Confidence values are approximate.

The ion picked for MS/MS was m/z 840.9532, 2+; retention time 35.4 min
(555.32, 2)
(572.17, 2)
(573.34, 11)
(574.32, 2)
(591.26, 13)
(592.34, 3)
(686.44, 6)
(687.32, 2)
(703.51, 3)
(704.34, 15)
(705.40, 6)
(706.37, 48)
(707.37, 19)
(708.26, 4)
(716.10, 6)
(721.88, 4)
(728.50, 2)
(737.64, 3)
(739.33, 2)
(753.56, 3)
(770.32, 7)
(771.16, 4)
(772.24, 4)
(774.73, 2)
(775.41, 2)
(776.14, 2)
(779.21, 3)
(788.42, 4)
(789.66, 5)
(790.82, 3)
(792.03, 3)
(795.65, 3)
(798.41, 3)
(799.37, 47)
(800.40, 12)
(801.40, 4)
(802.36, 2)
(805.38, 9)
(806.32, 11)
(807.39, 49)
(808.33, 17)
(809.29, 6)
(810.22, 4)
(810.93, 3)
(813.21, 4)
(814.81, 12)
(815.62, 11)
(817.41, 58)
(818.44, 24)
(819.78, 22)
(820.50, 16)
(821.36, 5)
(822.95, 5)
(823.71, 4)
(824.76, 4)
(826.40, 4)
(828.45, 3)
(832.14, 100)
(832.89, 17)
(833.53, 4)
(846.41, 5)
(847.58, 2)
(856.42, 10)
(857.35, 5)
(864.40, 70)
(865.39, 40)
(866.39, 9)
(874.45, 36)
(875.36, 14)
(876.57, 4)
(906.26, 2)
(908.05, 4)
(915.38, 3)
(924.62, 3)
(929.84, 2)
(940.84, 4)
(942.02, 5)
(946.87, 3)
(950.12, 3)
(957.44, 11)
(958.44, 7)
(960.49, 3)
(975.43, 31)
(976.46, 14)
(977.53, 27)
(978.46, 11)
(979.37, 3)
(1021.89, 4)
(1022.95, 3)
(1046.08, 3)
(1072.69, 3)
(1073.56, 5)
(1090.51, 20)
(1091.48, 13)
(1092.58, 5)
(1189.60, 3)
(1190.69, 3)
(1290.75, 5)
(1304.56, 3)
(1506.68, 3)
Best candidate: DFGATVLIGTPSYALR
P(correct): 99%
PTMs: none
Molecular formula: C77H121N19O23
Share of listed intensity explained: 72%
Bonds covered: 8 of 15
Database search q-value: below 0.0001
Residues whose order the peaks leave open: D1-A4, P11-L15
Fragment matches: 832.14: precursor-H2O++, 864.40: y8, 817.41: b8, 807.39: y7, 706.37: y6, 799.37: b8-H2O, 865.39: y8 iso1, 874.45: b9, 975.43: b10, 977.53: y9, 818.44: b8 iso1, 1090.51: y10, 707.37: y6 iso1, 832.89: precursor-NH3++, 808.33: y7 iso1, 704.34: b7, 976.46: b10 iso1, 875.36: b9 iso1, 1091.48: y10 iso1, 591.26: b6, 800.40: b8-H2O iso1, 573.34: b6-H2O, 957.44: b10-H2O, 978.46: y9 iso1, 856.42: b9-H2O, 958.44: b10-H2O iso1, 705.40: b7 iso1, 857.35: b9-H2O iso1, 1073.56: y10-NH3, 1290.75: y12, 1506.68: b15, 960.49: y9-NH3, 1189.60: y11, 1304.56: b13-H2O, 574.32: b6-H2O iso1

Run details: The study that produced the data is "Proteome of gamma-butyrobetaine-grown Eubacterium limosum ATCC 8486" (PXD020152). Sampled organism(s): Eubacterium limosum. Sample details: strain: ATCC 8486; genome: CP019962.1; material: cells; treatment: gamma-butyrobetaine as growth substrate; dose: 50 mM; medium: defined anaerobic low salt medium. Proteins were digested with trypsin. What were the spectra measured on? Orbitrap Fusion. Fragments were measured at unit resolution, so match them within 0.5 m/z.